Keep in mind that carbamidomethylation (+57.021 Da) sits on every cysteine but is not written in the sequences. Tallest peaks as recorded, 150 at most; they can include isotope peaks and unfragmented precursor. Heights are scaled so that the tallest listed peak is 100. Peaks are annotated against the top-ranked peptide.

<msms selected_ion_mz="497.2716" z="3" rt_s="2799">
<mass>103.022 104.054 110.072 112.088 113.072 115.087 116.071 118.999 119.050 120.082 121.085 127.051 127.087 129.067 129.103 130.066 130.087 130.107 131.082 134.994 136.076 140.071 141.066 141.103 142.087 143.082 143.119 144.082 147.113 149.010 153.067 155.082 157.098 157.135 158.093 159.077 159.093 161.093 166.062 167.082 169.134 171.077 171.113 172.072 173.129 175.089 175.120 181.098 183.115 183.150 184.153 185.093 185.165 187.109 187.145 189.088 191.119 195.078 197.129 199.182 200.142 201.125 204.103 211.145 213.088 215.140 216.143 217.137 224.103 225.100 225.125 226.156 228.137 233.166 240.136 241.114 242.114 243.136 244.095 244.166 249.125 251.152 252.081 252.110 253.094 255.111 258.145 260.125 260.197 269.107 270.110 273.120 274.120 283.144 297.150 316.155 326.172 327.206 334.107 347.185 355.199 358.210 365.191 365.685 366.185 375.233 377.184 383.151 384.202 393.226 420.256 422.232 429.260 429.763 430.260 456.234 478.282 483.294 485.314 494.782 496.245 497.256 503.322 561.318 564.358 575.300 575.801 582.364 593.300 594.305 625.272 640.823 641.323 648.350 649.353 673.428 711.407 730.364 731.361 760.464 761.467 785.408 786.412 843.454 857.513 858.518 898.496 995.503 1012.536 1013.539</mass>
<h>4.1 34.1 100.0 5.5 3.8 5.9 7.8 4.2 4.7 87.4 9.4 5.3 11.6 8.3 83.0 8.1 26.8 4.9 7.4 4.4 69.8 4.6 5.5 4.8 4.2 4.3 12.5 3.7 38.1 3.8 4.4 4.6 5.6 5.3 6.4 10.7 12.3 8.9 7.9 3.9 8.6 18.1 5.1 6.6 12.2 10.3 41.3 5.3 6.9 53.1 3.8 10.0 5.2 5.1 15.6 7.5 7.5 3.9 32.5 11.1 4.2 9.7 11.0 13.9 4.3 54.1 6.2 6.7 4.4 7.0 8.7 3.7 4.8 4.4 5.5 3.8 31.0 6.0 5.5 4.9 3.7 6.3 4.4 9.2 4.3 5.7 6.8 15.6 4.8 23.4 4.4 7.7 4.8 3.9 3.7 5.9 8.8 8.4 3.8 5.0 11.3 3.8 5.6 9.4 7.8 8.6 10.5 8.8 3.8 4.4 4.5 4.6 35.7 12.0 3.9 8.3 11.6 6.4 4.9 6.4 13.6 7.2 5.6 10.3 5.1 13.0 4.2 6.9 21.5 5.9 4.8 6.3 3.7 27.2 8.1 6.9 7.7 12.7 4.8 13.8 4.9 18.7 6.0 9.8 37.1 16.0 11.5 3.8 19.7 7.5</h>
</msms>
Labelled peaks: 104.05: immonium M, 129.10: y(1)-H2O, 130.09: y(1)-NH3, 130.11: y(1)-H2O iso1, 147.11: y(1), 215.14: a(2), 216.14: a(2) iso1, 224.10: int(PSG-H2O), 225.13: b(2)-H2O, 242.11: int(PSG), 243.14: b(2), 258.15: y(2)-H2O, 260.13: int(TSA), 326.17: b(3)-H2O, 355.20: int(PSGI), 420.26: y(8)-H2O^2, 429.26: y(8)^2, 429.76: y(8)^2 iso1, 483.29: int(PSGIK), 485.31: y(4)-H2O, 494.78: y(9)^2, 503.32: y(4), 582.36: int(PSGIKV), 673.43: y(6), 760.46: y(7), 761.47: y(7) iso1, 857.51: y(8), 858.52: y(8) iso1
Proposed peptide: ELTSAMPSGIKVEK (confidence 99%)
Modified residues: none; Chemical formula: C64H112N16O22S; Theoretical neutral mass: 1488.7858 Da; Share of listed intensity explained: 29%; Backbone bonds with an ion: 7 of 13; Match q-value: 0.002; Taxon: Kuenenia stuttgartiensis; Stretches of unproven order: E1-L2, T3-A5, G9-I10, K11-E13

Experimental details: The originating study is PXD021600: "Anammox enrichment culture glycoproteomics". Organisms in this study: Candidatus Kuenenia stuttgartensis and Candidatus Brocadia sapporoensis. The digestion used trypsin. Instrument and fragmentation method: Q Exactive, HCD.